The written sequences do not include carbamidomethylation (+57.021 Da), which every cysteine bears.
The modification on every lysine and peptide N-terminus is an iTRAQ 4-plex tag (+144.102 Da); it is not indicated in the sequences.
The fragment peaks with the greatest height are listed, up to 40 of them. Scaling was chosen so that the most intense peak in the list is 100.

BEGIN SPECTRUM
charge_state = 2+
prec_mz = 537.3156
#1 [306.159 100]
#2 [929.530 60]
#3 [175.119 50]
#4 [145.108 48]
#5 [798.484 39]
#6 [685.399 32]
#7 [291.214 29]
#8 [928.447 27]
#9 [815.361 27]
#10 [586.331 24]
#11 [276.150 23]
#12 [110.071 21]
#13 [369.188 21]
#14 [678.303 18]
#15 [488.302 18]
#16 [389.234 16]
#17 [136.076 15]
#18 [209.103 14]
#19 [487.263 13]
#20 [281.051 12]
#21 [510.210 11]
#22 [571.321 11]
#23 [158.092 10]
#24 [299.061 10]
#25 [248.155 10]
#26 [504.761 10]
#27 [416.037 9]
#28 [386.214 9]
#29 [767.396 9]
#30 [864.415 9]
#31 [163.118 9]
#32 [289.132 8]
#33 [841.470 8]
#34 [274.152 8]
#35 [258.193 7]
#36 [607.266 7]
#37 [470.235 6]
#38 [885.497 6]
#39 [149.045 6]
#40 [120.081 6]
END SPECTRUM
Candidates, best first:
* MIVVTPNR, high, 99%
Elemental formula: C44[13C]3H84N13[15N]O12S
Intensity explained: 41%
Backbone bonds with an ion: 6 of 7
Protein's organism: Mus musculus
Precursor neutral mass: 1072.617 Da
Assigned peaks:
m/z 145.11: tag ion
m/z 158.09: y1-NH3
m/z 175.12: y1
m/z 248.16: a1
m/z 276.15: b1
m/z 369.19: y3-NH3
m/z 386.21: y3
m/z 389.23: b2
m/z 470.24: y4-NH3
m/z 487.26: y4
m/z 488.30: b3
m/z 586.33: y5
m/z 685.40: y6
m/z 798.48: y7

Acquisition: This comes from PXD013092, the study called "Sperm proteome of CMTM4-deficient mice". The sample comes from Mus musculus. Sample details: material: sperm; itraq mix: Cmtm4 knockout and wild type. The enzyme used for digestion was trypsin. Instrument used: Q Exactive.